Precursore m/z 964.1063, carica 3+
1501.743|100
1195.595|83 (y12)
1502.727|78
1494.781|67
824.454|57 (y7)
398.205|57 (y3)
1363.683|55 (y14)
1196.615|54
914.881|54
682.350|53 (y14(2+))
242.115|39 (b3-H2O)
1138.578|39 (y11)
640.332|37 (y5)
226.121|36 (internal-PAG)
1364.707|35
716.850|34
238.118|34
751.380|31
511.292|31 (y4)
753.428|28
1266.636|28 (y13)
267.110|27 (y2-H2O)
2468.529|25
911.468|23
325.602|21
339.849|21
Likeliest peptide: STAPSAAASASASAAASS[+79.9663]PAGGGAEALELLEH - speculative, 35% or S[+79.9663]TAPSAAASASASAAASSPAGGGAEALELLEH - speculative, 15% or STAPSAAAS[+79.9663]ASASAAASSPAGGGAEALELLEH - speculative, 10% or ST[+79.9663]APSAAASASASAAASSPAGGGAEALELLEH - speculative, 5%
These differ only in where the modification sits.
Neutral mass: 2889.297 Da

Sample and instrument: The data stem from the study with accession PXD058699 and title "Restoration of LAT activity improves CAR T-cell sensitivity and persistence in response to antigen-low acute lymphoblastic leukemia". Species of origin: Homo sapiens. The proteins had been digested by trypsin. What were the spectra measured on? Q Exactive HF-X. The peak lists were processed by MaxQuant, which moves fragments of known charge to their 1+ m/z.